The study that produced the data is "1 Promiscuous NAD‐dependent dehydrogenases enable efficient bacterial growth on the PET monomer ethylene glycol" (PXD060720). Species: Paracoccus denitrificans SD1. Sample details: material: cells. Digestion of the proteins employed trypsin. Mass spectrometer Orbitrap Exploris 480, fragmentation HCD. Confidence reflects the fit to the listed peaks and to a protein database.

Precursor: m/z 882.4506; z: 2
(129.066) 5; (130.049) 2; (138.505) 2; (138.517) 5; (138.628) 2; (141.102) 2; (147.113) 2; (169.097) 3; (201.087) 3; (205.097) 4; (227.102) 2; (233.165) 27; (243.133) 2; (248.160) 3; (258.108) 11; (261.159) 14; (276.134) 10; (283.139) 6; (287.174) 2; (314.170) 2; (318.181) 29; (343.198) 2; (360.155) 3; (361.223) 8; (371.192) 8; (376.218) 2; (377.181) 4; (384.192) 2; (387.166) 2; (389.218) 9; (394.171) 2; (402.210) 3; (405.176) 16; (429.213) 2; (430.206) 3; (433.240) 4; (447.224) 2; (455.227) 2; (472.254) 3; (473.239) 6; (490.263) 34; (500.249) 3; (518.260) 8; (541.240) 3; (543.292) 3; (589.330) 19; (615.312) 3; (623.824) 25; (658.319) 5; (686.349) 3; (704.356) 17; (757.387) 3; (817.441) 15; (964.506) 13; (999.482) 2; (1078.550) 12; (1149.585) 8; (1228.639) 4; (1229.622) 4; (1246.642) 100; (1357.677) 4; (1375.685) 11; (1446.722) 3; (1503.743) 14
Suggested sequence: LFGAEPANFLDVGGGATK - 99%
Elemental formula: C80H122N20O25
Theoretical neutral mass: 1762.8890 Da
Cleavages seen: 15 of 17
Protein: Succinate--CoA ligase [ADP-forming] subunit beta (sucC, A1AZH7)
Residues: 288-305
Species: Paracoccus denitrificans
Observed mass: 1762.887 Da
Residues whose order the peaks leave open: L1-F2, G15-A16
Interpreted peaks:
ion	m/z
y1	147.11
y2	248.16
y4	376.22
y5	433.24
y6	490.26
y7	589.33
y8	704.36
y9	817.44
y10	964.51
y11	1078.55
y12	1149.59
y13	1246.64
y13^2+	623.82
y14	1375.69
y15	1446.72
y16	1503.74
b2	261.16
b3	318.18
b4	389.22
b5	518.26
b6	615.31
b7	686.35
y6-18	472.25
y6-17	473.24
y13-18	1228.64
y13-17	1229.62
y14-18	1357.68
b5-18	500.25
a2	233.17
a4	361.22
internal GA	129.07
internal PA-28	141.10
internal PA	169.10
internal AE	201.09
internal FG	205.10
internal EP	227.10
internal GAE	258.11
internal FGA	276.13
internal PAN	283.14
internal FGAE	405.18
internal PANF	430.21
internal PANFL	543.29
internal PANFLD	658.32